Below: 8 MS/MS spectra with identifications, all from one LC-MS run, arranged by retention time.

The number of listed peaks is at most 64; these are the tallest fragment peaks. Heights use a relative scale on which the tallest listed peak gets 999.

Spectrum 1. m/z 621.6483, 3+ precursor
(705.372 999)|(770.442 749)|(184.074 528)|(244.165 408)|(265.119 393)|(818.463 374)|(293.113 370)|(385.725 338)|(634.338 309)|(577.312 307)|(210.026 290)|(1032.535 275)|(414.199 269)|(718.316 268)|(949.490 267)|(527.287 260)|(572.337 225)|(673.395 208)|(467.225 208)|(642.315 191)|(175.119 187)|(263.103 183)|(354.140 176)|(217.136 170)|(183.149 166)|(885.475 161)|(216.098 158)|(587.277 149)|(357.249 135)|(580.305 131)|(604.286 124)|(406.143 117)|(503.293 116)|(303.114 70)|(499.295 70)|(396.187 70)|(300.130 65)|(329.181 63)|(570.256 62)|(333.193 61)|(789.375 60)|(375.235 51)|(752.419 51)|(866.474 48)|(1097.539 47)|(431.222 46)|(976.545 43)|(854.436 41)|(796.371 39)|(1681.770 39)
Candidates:
  TSVQGNMIFDPTSQLPK | near certain
Molecular formula: C81H131N21O27S
Monoisotopic mass: 1861.9244 Da
Precursor error: -0.7 ppm
Explained intensity: 34%
Residues whose order the peaks leave open: T1-N6, S13-Q14, P16-K17
Assigned peaks:
(705.372 999) (none)|(770.442 749) (y7)|(184.074 528) (none)|(244.165 408) (y2)|(265.119 393) (none)|(818.463 374) (none)|(293.113 370) (none)|(385.725 338) (y7++)|(634.338 309) (none)|(577.312 307) (none)|(210.026 290) (none)|(1032.535 275) (y9)|(414.199 269) (internal-PTSQ)|(718.316 268) (b7)|(949.490 267) (none)|(527.287 260) (none)|(572.337 225) (y5)|(673.395 208) (y6)|(467.225 208) (none)|(642.315 191) (none)|(175.119 187) (none)|(263.103 183) (none)|(354.140 176) (none)|(217.136 170) (none)|(183.149 166) (none)|(885.475 161) (y8)|(216.098 158) (none)|(587.277 149) (b6)|(357.249 135) (y3)|(580.305 131) (none)|(604.286 124) (none)|(406.143 117) (none)|(503.293 116) (none)|(303.114 70) (internal-GNM)|(499.295 70) (none)|(396.187 70) (none)|(300.130 65) (internal-QGN)|(329.181 63) (internal-SQL)|(570.256 62) (b6-NH3)|(333.193 61) (none)|(789.375 60) (none)|(375.235 51) (none)|(752.419 51) (y7-H2O)|(866.474 48) (none)|(1097.539 47) (none)|(431.222 46) (none)|(976.545 43) (none)|(854.436 41) (none)|(796.371 39) (none)|(1681.770 39) (none)

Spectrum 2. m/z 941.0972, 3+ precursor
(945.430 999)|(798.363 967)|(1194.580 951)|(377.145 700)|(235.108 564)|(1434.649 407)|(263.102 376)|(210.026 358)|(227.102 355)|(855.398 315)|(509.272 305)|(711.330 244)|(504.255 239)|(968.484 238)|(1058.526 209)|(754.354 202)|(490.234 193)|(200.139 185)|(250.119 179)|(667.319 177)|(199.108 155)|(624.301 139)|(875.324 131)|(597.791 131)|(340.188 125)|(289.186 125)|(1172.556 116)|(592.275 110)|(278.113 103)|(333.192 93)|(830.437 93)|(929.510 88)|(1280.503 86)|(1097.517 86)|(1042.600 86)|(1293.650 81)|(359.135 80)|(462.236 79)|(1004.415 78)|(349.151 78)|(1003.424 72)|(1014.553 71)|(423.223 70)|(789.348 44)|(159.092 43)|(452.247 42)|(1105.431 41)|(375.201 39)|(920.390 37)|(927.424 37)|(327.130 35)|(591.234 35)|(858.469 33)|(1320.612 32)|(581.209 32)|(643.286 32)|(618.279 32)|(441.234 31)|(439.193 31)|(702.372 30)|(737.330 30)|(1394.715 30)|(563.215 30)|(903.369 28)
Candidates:
  NYKPDNGMTSGDFTVPEITSYGNWK | near certain
Molecular formula: C125H181N31O42S
Monoisotopic mass: 2820.2701 Da
Precursor error: -0.1 ppm
Explained intensity: 37%
Residues whose order the peaks leave open: N1-Y2, K3-D5, N6-G7, T9-D12, G22-N23, W24-K25
Assigned peaks:
(945.430 999) (none)|(798.363 967) (none)|(1194.580 951) (y10)|(377.145 700) (internal-GMTS)|(235.108 564) (none)|(1434.649 407) (none)|(263.102 376) (none)|(210.026 358) (none)|(227.102 355) (none)|(855.398 315) (y7)|(509.272 305) (none)|(711.330 244) (none)|(504.255 239) (y4)|(968.484 238) (y8)|(1058.526 209) (none)|(754.354 202) (y6)|(490.234 193) (none)|(200.139 185) (none)|(250.119 179) (a2)|(667.319 177) (y5)|(199.108 155) (none)|(624.301 139) (none)|(875.324 131) (none)|(597.791 131) (y10++)|(340.188 125) (internal-PEI)|(289.186 125) (none)|(1172.556 116) (none)|(592.275 110) (none)|(278.113 103) (b2)|(333.192 93) (y2)|(830.437 93) (none)|(929.510 88) (none)|(1280.503 86) (b12)|(1097.517 86) (y9)|(1042.600 86) (none)|(1293.650 81) (y11)|(359.135 80) (none)|(462.236 79) (none)|(1004.415 78) (b9-NH3)|(349.151 78) (none)|(1003.424 72) (b9-H2O)|(1014.553 71) (none)|(423.223 70) (none)|(789.348 44) (b7)|(159.092 43) (imm W)|(452.247 42) (none)|(1105.431 41) (none)|(375.201 39) (none)|(920.390 37) (b8)|(927.424 37) (none)|(327.130 35) (internal-PDN)|(591.234 35) (none)|(858.469 33) (none)|(1320.612 32) (none)|(581.209 32) (none)|(643.286 32) (none)|(618.279 32) (b5)|(441.234 31) (internal-PEIT)|(439.193 31) (none)|(702.372 30) (none)|(737.330 30) (y6-NH3)|(1394.715 30) (y12)|(563.215 30) (none)|(903.369 28) (b8-NH3)

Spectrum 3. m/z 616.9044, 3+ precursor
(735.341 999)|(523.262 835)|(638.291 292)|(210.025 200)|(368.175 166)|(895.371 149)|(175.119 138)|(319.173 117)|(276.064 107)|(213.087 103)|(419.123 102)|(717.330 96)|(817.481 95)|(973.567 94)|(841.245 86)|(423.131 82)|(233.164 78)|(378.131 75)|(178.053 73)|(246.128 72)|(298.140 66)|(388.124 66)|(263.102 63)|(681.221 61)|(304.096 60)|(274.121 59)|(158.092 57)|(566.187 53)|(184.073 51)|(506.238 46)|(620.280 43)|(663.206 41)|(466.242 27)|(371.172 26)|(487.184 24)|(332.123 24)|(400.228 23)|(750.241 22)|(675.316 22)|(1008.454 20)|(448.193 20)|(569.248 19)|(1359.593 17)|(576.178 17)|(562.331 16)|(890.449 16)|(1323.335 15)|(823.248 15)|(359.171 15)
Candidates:
  DGMDFDC[Carbamidomethyl]LC[Carbamidomethyl]PDGFSGR | near certain
Molecular formula: C75H109N21O28S3
Monoisotopic mass: 1847.6913 Da
Precursor error: +0.0 ppm
Explained intensity: 81%
Residues whose order the peaks leave open: D1-M3, S14-G15
Assigned peaks:
(735.341 999) (y7)|(523.262 835) (y5)|(638.291 292) (y6)|(210.025 200) (none)|(368.175 166) (y7++)|(895.371 149) (y8)|(175.119 138) (y1)|(319.173 117) (y3)|(276.064 107) (internal-DC[Carbamidomethyl])|(213.087 103) (internal-PD)|(419.123 102) (b4)|(717.330 96) (y7-H2O)|(817.481 95) (none)|(973.567 94) (none)|(841.245 86) (b7)|(423.131 82) (internal-FDC[Carbamidomethyl])|(233.164 78) (none)|(378.131 75) (internal-DFD)|(178.053 73) (none)|(246.128 72) (internal-C[Carbamidomethyl]L-CO)|(298.140 66) (none)|(388.124 66) (none)|(263.102 63) (internal-DF)|(681.221 61) (b6)|(304.096 60) (b3)|(274.121 59) (internal-C[Carbamidomethyl]L)|(158.092 57) (y1-NH3)|(566.187 53) (b5)|(184.073 51) (none)|(506.238 46) (y5-NH3)|(620.280 43) (y6-H2O)|(663.206 41) (b6-H2O)|(466.242 27) (y4)|(371.172 26) (internal-LC[Carbamidomethyl]P)|(487.184 24) (none)|(332.123 24) (none)|(400.228 23) (none)|(750.241 22) (none)|(675.316 22) (none)|(1008.454 20) (y9)|(448.193 20) (y8++)|(569.248 19) (none)|(1359.593 17) (none)|(576.178 17) (none)|(562.331 16) (none)|(890.449 16) (none)|(1323.335 15) (none)|(823.248 15) (b7-H2O)|(359.171 15) (y7-H2O++)

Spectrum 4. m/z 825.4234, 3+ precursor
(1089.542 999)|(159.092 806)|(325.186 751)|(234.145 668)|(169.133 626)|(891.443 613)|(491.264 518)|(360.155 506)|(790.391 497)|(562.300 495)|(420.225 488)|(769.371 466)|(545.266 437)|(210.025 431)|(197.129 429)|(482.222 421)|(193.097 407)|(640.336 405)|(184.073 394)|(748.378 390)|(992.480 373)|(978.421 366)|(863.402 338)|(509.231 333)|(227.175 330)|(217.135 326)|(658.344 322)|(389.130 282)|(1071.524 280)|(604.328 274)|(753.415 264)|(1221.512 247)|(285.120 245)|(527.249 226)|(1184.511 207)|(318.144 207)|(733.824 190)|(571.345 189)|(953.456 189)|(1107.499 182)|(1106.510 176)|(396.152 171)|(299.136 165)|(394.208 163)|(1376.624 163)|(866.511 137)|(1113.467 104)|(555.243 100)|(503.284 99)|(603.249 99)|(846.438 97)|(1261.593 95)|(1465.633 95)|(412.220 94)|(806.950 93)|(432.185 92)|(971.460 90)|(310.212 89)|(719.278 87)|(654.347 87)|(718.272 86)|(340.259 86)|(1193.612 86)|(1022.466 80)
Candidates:
  EGSASLLILLTDGDPTTGETNLEK | very likely
Molecular formula: C105H176N26O42
Monoisotopic mass: 2473.2435 Da
Precursor error: +1.9 ppm
Explained intensity: 30%
Residues whose order the peaks leave open: E1-L6, I8-T11, G13-D14, G18-E19, N21-K24
Assigned peaks:
(1089.542 999) (y10)|(159.092 806) (none)|(325.186 751) (none)|(234.145 668) (none)|(169.133 626) (none)|(891.443 613) (y8)|(491.264 518) (none)|(360.155 506) (none)|(790.391 497) (y7)|(562.300 495) (none)|(420.225 488) (none)|(769.371 466) (none)|(545.266 437) (b6)|(210.025 431) (none)|(197.129 429) (none)|(482.222 421) (none)|(193.097 407) (none)|(640.336 405) (b7-H2O)|(184.073 394) (none)|(748.378 390) (none)|(992.480 373) (y9)|(978.421 366) (none)|(863.402 338) (none)|(509.231 333) (none)|(227.175 330) (none)|(217.135 326) (none)|(658.344 322) (b7)|(389.130 282) (internal-TDGD)|(1071.524 280) (y10-H2O)|(604.328 274) (y5)|(753.415 264) (b8-H2O)|(1221.512 247) (none)|(285.120 245) (none)|(527.249 226) (b6-H2O)|(1184.511 207) (none)|(318.144 207) (none)|(733.824 190) (none)|(571.345 189) (none)|(953.456 189) (none)|(1107.499 182) (none)|(1106.510 176) (none)|(396.152 171) (none)|(299.136 165) (none)|(394.208 163) (none)|(1376.624 163) (y13)|(866.511 137) (b9-H2O)|(1113.467 104) (none)|(555.243 100) (none)|(503.284 99) (y4)|(603.249 99) (none)|(846.438 97) (none)|(1261.593 95) (y12)|(1465.633 95) (none)|(412.220 94) (none)|(806.950 93) (none)|(432.185 92) (none)|(971.460 90) (none)|(310.212 89) (none)|(719.278 87) (none)|(654.347 87) (none)|(718.272 86) (none)|(340.259 86) (internal-LLI)|(1193.612 86) (none)|(1022.466 80) (none)

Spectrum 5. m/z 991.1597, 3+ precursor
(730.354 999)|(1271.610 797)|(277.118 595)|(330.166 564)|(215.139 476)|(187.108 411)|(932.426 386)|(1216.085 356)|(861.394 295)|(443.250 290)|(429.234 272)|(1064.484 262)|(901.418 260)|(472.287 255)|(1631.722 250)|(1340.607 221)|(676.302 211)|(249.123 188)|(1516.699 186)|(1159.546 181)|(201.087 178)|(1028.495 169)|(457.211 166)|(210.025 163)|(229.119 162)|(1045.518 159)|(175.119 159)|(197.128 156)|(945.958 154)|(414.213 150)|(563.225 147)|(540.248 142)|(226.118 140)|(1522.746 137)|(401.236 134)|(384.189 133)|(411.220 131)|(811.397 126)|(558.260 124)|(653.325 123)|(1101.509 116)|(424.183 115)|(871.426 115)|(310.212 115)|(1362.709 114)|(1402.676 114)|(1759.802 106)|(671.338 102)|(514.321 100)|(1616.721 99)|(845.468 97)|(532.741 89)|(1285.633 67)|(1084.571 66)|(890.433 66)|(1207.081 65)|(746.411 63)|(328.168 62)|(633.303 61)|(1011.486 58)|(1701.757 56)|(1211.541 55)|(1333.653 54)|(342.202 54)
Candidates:
  ITLDVPMVETLKDNMPELAMPTMPER | near certain
Molecular formula: C128H215N31O41S4
Monoisotopic mass: 2970.4575 Da
Precursor error: -0.1 ppm
Explained intensity: 49%
Residues whose order the peaks leave open: I1-T2, L3-D4, V5-L11, N14-M15, P16-E17, T22-E25
Assigned peaks:
(730.354 999) (y6)|(1271.610 797) (y11)|(277.118 595) (none)|(330.166 564) (internal-TLD)|(215.139 476) (b2)|(187.108 411) (none)|(932.426 386) (y8)|(1216.085 356) (none)|(861.394 295) (y7)|(443.250 290) (b4)|(429.234 272) (internal-TLDV)|(1064.484 262) (none)|(901.418 260) (none)|(472.287 255) (none)|(1631.722 250) (y14)|(1340.607 221) (none)|(676.302 211) (none)|(249.123 188) (none)|(1516.699 186) (y13)|(1159.546 181) (none)|(201.087 178) (none)|(1028.495 169) (y9-NH3)|(457.211 166) (internal-PMVE)|(210.025 163) (none)|(229.119 162) (none)|(1045.518 159) (y9)|(175.119 159) (y1)|(197.128 156) (b2-H2O)|(945.958 154) (none)|(414.213 150) (none)|(563.225 147) (none)|(540.248 142) (none)|(226.118 140) (none)|(1522.746 137) (none)|(401.236 134) (none)|(384.189 133) (y3-NH3)|(411.220 131) (none)|(811.397 126) (none)|(558.260 124) (internal-PMVET)|(653.325 123) (none)|(1101.509 116) (none)|(424.183 115) (none)|(871.426 115) (none)|(310.212 115) (b3-H2O)|(1362.709 114) (none)|(1402.676 114) (none)|(1759.802 106) (y15)|(671.338 102) (internal-PMVETL)|(514.321 100) (none)|(1616.721 99) (none)|(845.468 97) (none)|(532.741 89) (none)|(1285.633 67) (none)|(1084.571 66) (none)|(890.433 66) (none)|(1207.081 65) (none)|(746.411 63) (none)|(328.168 62) (internal-VPM)|(633.303 61) (y5)|(1011.486 58) (none)|(1701.757 56) (none)|(1211.541 55) (none)|(1333.653 54) (none)|(342.202 54) (none)

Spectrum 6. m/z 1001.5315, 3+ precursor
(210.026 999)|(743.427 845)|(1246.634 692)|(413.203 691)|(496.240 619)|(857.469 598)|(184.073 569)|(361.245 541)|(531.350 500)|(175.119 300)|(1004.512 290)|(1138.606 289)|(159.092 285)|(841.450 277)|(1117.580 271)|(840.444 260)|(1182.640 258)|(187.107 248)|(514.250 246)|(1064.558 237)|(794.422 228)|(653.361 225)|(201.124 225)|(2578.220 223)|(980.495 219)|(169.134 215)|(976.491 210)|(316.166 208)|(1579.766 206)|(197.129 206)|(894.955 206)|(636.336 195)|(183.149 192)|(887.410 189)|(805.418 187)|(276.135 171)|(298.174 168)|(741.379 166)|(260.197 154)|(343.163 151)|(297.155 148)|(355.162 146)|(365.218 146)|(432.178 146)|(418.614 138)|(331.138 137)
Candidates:
  VFSLNSGLVPVTDTINVEIM[Oxidation]NPDGITLK | very likely
Molecular formula: C133H220N32O44S
Monoisotopic mass: 3001.5682 Da
Precursor error: +1.5 ppm
Explained intensity: 44%
Residues whose order the peaks leave open: V1-T12, D13-V17, E18-I19, P22-D23, G24-I25, L27-K28
Assigned peaks:
(210.026 999) (none)|(743.427 845) (y7)|(1246.634 692) (y11)|(413.203 691) (internal-PVTD)|(496.240 619) (none)|(857.469 598) (y8)|(184.073 569) (none)|(361.245 541) (y3)|(531.350 500) (y5)|(175.119 300) (none)|(1004.512 290) (y9)|(1138.606 289) (none)|(159.092 285) (none)|(841.450 277) (y8-NH3 M+1)|(1117.580 271) (none)|(840.444 260) (y8-NH3)|(1182.640 258) (y11-CH4SO)|(187.107 248) (none)|(514.250 246) (internal-PVTDT)|(1064.558 237) (none)|(794.422 228) (none)|(653.361 225) (none)|(201.124 225) (none)|(2578.220 223) (none)|(980.495 219) (none)|(169.134 215) (none)|(976.491 210) (none)|(316.166 208) (b3-H2O)|(1579.766 206) (none)|(197.129 206) (none)|(894.955 206) (y16++)|(636.336 195) (none)|(183.149 192) (none)|(887.410 189) (none)|(805.418 187) (none)|(276.135 171) (none)|(298.174 168) (internal-PVT)|(741.379 166) (none)|(260.197 154) (y2)|(343.163 151) (internal-NVE)|(297.155 148) (none)|(355.162 146) (none)|(365.218 146) (none)|(432.178 146) (none)|(418.614 138) (none)|(331.138 137) (none)

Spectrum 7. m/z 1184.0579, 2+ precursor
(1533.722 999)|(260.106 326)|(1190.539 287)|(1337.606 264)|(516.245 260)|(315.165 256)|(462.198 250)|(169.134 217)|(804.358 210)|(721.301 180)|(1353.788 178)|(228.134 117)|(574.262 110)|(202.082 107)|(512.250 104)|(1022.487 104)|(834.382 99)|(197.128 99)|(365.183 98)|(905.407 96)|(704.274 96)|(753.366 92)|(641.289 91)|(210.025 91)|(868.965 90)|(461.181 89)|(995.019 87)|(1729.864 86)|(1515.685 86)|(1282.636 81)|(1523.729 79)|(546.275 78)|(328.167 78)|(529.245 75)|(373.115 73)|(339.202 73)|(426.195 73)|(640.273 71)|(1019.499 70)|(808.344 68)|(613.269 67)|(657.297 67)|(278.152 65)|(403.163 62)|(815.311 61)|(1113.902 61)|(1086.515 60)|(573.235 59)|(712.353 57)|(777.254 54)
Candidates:
  MQSNIM[Oxidation]IPVFGDLTYEFSMK | near certain
Molecular formula: C106H163N23O32S3
Monoisotopic mass: 2366.0997 Da
Precursor error: +0.7 ppm
Explained intensity: 68%
Residues whose order the peaks leave open: M1-Q2, S3-N4, P8-V9, G11-L13, M19-K20
Assigned peaks:
(1533.722 999) (y13)|(260.106 326) (b2)|(1190.539 287) (y10)|(1337.606 264) (y11)|(516.245 260) (internal-PVFGD)|(315.165 256) (internal-SNI)|(462.198 250) (internal-SNIM[Oxidation])|(169.134 217) (internal-PV-CO)|(804.358 210) (y6)|(721.301 180) (b6)|(1353.788 178) (none)|(228.134 117) (internal-NI)|(574.262 110) (b5)|(202.082 107) (internal-SN)|(512.250 104) (y4)|(1022.487 104) (none)|(834.382 99) (b7)|(197.128 99) (internal-PV)|(365.183 98) (y3)|(905.407 96) (y7)|(704.274 96) (b6-NH3)|(753.366 92) (none)|(641.289 91) (y5)|(210.025 91) (none)|(868.965 90) (none)|(461.181 89) (b4)|(995.019 87) (none)|(1729.864 86) (none)|(1515.685 86) (none)|(1282.636 81) (none)|(1523.729 79) (none)|(546.275 78) (none)|(328.167 78) (none)|(529.245 75) (none)|(373.115 73) (none)|(339.202 73) (none)|(426.195 73) (none)|(640.273 71) (none)|(1019.499 70) (none)|(808.344 68) (none)|(613.269 67) (none)|(657.297 67) (b6-CH4SO)|(278.152 65) (y2)|(403.163 62) (none)|(815.311 61) (none)|(1113.902 61) (none)|(1086.515 60) (none)|(573.235 59) (none)|(712.353 57) (none)|(777.254 54) (none)

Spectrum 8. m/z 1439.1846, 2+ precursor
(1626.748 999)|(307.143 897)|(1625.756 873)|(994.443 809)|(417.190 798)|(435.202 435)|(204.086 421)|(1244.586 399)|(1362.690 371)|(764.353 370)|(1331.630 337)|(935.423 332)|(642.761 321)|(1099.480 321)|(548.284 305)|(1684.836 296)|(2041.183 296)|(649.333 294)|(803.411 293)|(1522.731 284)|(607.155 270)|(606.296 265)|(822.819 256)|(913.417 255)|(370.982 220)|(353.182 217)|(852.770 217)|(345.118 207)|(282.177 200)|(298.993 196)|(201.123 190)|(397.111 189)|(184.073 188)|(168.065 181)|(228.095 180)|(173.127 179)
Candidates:
  VTVTC[Carbamidomethyl]TSGFWIFFSHLTEDTIQC[Carbamidomethyl]K | very likely
Molecular formula: C130H193N31O39S2
Monoisotopic mass: 2876.3513 Da
Precursor error: +1.1 ppm
Explained intensity: 58%
Residues whose order the peaks leave open: V1-T2, V3-I11, H15-L16, T17-E18, C23-K24
Assigned peaks:
(1626.748 999) (y13 M+1)|(307.143 897) (y2)|(1625.756 873) (y13)|(994.443 809) (y8)|(417.190 798) (y3-H2O)|(435.202 435) (y3)|(204.086 421) (none)|(1244.586 399) (y10)|(1362.690 371) (none)|(764.353 370) (y6)|(1331.630 337) (y11)|(935.423 332) (b9-H2O)|(642.761 321) (none)|(1099.480 321) (none)|(548.284 305) (y4)|(1684.836 296) (none)|(2041.183 296) (none)|(649.333 294) (y5)|(803.411 293) (none)|(1522.731 284) (none)|(607.155 270) (none)|(606.296 265) (none)|(822.819 256) (none)|(913.417 255) (none)|(370.982 220) (none)|(353.182 217) (none)|(852.770 217) (none)|(345.118 207) (none)|(282.177 200) (b3-H2O)|(298.993 196) (none)|(201.123 190) (b2)|(397.111 189) (none)|(184.073 188) (none)|(168.065 181) (none)|(228.095 180) (none)|(173.127 179) (a2)

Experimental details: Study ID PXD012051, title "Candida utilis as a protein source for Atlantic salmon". Biological source: Salmo salar. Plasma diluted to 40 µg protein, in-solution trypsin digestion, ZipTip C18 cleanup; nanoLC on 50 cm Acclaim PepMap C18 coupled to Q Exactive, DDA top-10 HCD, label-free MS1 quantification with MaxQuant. Recorded for this sample: material: blood plasma. The peptides result from digestion with trypsin. Data were collected on Q Exactive.